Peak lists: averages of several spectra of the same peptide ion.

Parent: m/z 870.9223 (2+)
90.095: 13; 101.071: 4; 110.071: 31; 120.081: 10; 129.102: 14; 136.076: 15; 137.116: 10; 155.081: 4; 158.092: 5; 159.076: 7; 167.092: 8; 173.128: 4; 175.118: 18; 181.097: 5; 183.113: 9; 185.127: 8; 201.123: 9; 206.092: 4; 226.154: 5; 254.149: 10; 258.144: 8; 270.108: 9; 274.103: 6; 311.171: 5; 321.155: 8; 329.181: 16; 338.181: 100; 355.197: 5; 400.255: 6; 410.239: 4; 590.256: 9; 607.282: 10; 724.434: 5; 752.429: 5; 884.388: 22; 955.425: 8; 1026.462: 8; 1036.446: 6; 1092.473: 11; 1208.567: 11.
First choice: ASLGVVM[Carbamidomethyl]AAGGYPGDYR [high]
PTMs: carbamidomethylation on M7; Molecular formula: C76H117N21O24S; Calculated mass: 1739.8301 Da; Explained intensity: 63%; Backbone bonds with an ion: 8 of 16; Protein's organism: Escherichia coli; Residues the ladder does not order: A1-S2, L3-G4, V5-M7, G10-Y12, P13-D15
Assignments:
175.118  y1
338.181  y2
607.282  y5
884.388  y8
955.425  y9
1026.462  y10
159.076  b2
329.181  b4
158.092  y1-NH3
321.155  y2-NH3
590.256  y5-NH3
254.149  b3-H2O
311.171  b4-H2O
410.239  b5-H2O
155.081  int(PG)
173.128  int(SL-CO)
183.113  int(SL-H2O)
201.123  int(SL)
258.144  int(SLG)
270.108  int(PGD)
136.076  immonium Y

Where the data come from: Sample origin: Escherichia coli. Fragmentation: HCD.